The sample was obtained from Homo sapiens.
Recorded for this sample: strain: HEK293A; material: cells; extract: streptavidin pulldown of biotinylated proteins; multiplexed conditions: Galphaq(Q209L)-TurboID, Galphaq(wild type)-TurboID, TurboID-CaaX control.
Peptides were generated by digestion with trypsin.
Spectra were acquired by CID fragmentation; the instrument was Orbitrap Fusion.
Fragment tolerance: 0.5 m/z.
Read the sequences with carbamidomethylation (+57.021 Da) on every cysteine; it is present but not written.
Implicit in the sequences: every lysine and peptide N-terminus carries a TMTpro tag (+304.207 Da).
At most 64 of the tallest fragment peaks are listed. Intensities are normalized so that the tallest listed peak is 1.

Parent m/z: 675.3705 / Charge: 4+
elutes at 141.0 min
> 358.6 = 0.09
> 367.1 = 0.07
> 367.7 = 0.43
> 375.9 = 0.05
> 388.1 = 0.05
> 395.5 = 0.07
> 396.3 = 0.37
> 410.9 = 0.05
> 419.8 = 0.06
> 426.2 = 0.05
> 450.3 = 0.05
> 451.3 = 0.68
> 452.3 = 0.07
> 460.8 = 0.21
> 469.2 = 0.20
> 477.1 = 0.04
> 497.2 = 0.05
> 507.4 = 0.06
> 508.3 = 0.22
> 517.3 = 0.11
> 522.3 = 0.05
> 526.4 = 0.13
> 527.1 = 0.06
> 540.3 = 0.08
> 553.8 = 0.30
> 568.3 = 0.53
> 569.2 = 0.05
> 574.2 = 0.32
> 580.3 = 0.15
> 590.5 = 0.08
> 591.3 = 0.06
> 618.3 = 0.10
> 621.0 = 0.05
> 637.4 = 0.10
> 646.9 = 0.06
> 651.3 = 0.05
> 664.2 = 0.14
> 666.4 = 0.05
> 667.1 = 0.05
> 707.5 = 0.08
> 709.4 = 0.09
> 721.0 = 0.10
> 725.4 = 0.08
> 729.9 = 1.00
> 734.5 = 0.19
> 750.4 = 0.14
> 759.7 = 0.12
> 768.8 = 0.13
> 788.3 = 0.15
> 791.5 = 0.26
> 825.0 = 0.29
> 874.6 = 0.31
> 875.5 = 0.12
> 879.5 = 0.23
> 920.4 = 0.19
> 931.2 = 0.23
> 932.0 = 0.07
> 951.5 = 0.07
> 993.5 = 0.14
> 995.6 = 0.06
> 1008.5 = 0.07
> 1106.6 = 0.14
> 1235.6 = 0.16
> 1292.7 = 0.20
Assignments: 451.3 y1, 931.2 b14++, 580.3 y2, 750.4 b4, 768.8 b11++, 709.4 y3, 590.5 b3, 951.5 y5, 452.3 y1 13C, 995.6 b15++
Rank 1: SVVCSDVEQQVIVIEEEK - 99%
Modified residues: only the fixed ones; Monoisotopic mass: 2697.4392 Da; Error: +5.1 ppm; Intensity explained: 17%; Backbone bonds with an ion: 8 of 17; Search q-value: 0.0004; Protein match: Probable ATP-dependent RNA helicase DDX46 (DDX46, Q7L014); Protein positions: 587-604; Taxon: Homo sapiens